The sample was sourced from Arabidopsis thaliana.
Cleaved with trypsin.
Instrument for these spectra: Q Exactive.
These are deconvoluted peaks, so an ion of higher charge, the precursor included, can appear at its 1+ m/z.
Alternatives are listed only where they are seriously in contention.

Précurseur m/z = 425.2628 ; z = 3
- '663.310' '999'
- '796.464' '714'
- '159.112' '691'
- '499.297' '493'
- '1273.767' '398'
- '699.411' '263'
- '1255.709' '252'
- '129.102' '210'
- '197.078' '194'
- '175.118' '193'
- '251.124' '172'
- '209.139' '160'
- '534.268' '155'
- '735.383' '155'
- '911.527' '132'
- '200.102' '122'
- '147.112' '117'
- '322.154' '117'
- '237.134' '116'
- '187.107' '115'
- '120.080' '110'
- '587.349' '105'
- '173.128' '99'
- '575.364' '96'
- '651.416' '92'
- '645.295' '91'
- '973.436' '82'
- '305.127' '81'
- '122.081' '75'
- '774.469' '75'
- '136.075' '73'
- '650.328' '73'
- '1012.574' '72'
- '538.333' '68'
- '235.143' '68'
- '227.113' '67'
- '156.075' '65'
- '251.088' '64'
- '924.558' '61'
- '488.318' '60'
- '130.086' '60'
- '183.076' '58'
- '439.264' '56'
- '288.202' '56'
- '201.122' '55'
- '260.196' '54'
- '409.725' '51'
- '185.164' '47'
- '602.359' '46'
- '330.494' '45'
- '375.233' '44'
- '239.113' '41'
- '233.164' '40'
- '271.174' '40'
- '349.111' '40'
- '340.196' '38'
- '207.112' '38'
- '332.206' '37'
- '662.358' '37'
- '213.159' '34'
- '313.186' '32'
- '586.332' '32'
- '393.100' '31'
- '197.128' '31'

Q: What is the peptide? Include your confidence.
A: HVIKPPNLSLR
Confidence: 99%

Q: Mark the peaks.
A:
- y7, 796.46
- parent, 1273.77
- y6, 699.41
- y1, 175.12
- a2, 209.14
- b2, 237.13
- b5, 575.36
- y8, 924.56
- y4, 488.32
- y2, 288.20
- y5, 602.36
- y3, 375.23
- y2-NH3, 271.17
- b3-H2O, 332.21

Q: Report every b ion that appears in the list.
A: b2 and b5.

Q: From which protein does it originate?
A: Probable inactive ATP-dependent zinc metalloprotease FTSHI 2, chloroplastic (FTSHI2, A8MPR5), residues 132 to 142 (other genes whose proteins hold it: 3).

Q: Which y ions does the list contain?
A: y1, y2, y3, y4, y5, y6, y7 and y8.

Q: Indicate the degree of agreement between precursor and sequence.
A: theoretical_mz=425.2628; error=-0.1 ppm.